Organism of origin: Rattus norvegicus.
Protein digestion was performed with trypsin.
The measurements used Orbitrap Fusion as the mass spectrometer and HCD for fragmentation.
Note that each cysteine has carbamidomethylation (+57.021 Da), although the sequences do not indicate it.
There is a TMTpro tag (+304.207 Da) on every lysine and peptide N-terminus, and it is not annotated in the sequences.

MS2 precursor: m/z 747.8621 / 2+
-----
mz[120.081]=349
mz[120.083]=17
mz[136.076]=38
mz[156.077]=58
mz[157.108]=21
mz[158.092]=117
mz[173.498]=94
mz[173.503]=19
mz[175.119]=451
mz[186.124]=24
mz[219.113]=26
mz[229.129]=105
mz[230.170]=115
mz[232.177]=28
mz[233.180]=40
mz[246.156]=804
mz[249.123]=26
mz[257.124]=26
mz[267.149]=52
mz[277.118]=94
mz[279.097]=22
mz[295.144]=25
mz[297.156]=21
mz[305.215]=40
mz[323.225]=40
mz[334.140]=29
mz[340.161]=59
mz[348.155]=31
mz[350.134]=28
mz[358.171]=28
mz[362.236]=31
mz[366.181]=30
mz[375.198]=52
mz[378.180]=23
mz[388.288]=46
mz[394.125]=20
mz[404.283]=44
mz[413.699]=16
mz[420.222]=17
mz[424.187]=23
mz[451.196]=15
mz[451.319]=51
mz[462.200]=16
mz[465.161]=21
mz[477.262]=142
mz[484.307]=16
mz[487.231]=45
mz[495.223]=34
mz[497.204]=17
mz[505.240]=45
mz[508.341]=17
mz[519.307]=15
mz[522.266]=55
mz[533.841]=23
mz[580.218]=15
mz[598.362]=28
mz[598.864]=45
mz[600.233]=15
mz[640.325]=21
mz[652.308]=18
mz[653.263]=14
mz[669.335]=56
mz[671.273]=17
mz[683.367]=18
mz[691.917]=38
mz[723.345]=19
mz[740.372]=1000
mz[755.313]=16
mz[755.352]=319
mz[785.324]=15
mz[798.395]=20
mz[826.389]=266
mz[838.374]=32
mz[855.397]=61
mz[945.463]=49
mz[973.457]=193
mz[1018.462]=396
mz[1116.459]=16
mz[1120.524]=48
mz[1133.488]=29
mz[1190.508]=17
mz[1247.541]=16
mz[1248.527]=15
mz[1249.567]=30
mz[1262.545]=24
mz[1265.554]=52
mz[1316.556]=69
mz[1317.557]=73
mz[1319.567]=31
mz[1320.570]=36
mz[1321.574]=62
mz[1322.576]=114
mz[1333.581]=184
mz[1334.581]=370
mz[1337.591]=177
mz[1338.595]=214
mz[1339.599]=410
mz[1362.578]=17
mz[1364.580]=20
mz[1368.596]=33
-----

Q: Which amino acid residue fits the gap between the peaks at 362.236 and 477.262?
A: It works out to 115.026, which fits aspartate (D) (residue mass 115.027).

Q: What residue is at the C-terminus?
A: R, arginine.

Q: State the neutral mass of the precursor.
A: It is 1493.710 Da, since (m/z − 1.00728) × 2 gives that value.

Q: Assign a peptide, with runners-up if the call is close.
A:
* GDYDAFFEAR - high, 99%

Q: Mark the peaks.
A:
740.372 y(6)
246.156 y(2)
175.119 y(1)
1018.462 y(8)
120.081 imm(F)
755.352 b(4)
826.389 b(5)
973.457 b(6)
477.262 b(2)
158.092 y(1)-17
229.129 y(2)-17
277.118 int. FE
855.397 y(7)
669.335 y(5)
522.266 y(4)
267.149 int. FF-28
375.198 y(3)
945.463 a(6)
1120.524 b(7)
505.240 y(4)-17
305.215 cleaved tag
136.076 imm(Y)
495.223 int. AFFE
838.374 y(7)-17
348.155 int. FEA
362.236 b(1)
366.181 int. AFF
1249.567 b(8)
334.140 int. DAF
1133.488 y(9)
358.171 y(3)-17
350.134 int. YDA
219.113 int. AF
249.123 int. FE-28
295.144 int. FF
424.187 int. FFE
279.097 int. DY
465.161 int. DYDA
640.325 b(3)
157.108 y(1)-18
394.125 int. DYD
798.395 a(5)
723.345 y(6)-17
652.308 y(5)-17
497.204 int. YDAF
1116.459 y(9)-17